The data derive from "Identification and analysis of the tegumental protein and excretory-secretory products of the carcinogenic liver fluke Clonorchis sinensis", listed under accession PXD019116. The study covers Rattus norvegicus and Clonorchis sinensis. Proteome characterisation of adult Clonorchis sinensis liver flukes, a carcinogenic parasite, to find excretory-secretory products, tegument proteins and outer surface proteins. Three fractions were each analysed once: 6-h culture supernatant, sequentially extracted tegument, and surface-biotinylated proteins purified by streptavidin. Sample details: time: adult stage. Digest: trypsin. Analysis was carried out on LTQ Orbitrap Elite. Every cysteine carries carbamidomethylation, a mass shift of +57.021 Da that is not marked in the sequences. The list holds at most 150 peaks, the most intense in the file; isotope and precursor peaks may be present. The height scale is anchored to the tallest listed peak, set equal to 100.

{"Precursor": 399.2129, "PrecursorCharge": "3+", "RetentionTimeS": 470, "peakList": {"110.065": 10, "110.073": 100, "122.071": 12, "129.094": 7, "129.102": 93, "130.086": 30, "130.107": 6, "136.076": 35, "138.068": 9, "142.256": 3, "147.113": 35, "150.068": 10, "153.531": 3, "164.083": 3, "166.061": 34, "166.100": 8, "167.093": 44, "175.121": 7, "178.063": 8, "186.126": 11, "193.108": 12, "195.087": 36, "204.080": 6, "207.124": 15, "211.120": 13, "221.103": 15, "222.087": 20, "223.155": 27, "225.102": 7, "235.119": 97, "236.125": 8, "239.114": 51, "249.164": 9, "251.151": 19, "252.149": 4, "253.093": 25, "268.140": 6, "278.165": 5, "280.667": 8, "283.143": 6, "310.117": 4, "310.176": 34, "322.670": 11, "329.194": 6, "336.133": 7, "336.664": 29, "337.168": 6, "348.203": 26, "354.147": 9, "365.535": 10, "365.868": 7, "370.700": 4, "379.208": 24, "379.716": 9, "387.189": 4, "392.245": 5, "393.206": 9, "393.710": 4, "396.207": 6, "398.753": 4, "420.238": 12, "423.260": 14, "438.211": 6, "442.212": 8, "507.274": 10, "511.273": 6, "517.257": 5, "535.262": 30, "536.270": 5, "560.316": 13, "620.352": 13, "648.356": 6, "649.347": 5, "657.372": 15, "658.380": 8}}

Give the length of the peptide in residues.
10 amino acid residues.

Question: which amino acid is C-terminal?
Lysine, i.e. K.

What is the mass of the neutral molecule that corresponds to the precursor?
With 1.00728 as the proton mass, (m/z − 1.00728) × 3 = 1194.617 Da.

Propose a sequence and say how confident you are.
THDGKPHIYK
Estimated confidence: 99%
Could also be: -

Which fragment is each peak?
147.11  y1
310.18  y2
423.26  y3
560.32  y4
280.67  y4++
657.37  y5
329.19  y5++
239.11  b2
387.19  b7++
129.10  y1-H2O
130.09  y1-NH3
221.10  b2-H2O
336.13  b3-H2O
211.12  a2
393.21  precursor-H2O+++
310.12  HDG internal
348.20  PHI internal
420.24  GKPH internal
438.21  HDGK internal
110.07  imm H
136.08  imm Y
130.11  y1-H2O isotope
658.38  y5 isotope

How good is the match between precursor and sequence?
Calculation gives m/z 399.2121, hence an error of +1.9 ppm.

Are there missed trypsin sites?
Missed cleavages: none.

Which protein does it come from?
Putative cys1 protein (CLF_106687, G7YFI6, Clonorchis sinensis), residues 638 to 647; number of other genes with the same peptide: 1.